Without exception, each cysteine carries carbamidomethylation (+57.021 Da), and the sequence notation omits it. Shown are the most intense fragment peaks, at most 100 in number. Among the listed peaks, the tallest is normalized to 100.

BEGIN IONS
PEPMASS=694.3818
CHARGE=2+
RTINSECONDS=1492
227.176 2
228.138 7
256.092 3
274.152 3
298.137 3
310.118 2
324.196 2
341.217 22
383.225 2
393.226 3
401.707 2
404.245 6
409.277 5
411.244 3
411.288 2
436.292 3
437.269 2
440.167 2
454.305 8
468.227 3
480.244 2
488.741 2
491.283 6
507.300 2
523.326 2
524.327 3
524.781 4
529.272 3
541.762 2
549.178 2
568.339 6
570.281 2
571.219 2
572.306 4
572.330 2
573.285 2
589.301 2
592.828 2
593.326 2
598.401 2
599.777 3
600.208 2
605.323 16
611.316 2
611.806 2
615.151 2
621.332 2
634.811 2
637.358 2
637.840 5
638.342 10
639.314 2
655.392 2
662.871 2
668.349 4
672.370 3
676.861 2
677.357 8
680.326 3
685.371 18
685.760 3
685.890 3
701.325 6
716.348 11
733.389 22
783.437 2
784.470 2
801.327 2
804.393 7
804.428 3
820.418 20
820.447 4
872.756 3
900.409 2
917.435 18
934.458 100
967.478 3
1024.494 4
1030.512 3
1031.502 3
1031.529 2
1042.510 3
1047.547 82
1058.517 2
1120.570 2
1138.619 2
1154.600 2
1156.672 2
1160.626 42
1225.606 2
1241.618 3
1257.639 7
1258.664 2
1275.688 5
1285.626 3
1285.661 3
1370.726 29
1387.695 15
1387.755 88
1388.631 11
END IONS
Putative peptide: INLLNSQNSGISK (prob. 99%)
Modified residues: none
Chemical formula: C58H102N18O21
Monoisotopic mass: 1386.7467 Da
Mass error: +1.7 ppm
Intensity explained: 69%
Bonds covered: 10 of 12
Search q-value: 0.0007
Residues the ladder does not order: G10-I11, S12-K13
Ions assigned: 934.458 is y9+, 1387.755 is precursor+, 1047.547 is y10+, 1160.626 is y11+, 733.389 is y7+, 341.217 is b3+, 820.418 is y8+, 685.371 is precursor-H2O++, 917.435 is y9-NH3+, 605.323 is y6+, 716.348 is y7-NH3+, 638.342 is b6-NH3+, 454.305 is b4+, 1257.639 is y12-NH3+, 228.138 is b2+, 491.283 is y5+, 568.339 is b5+, 404.245 is y4+, 637.840 is y12++, 1024.494 is b10-NH3+, 572.306 is y11-NH3++, 1030.512 is y10-NH3+, 436.292 is b4-H2O+, 967.478 is b9-NH3+, 227.176 is int LL, 401.707 is y8-H2O++, 637.358 is b6-H2O+, 783.437 is b7+, 437.269 is b4-NH3+, 324.196 is b3-NH3+, 1154.600 is b11+

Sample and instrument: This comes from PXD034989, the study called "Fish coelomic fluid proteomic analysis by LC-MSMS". Digestion of the proteins employed trypsin. Instrument of acquisition: timsTOF Pro.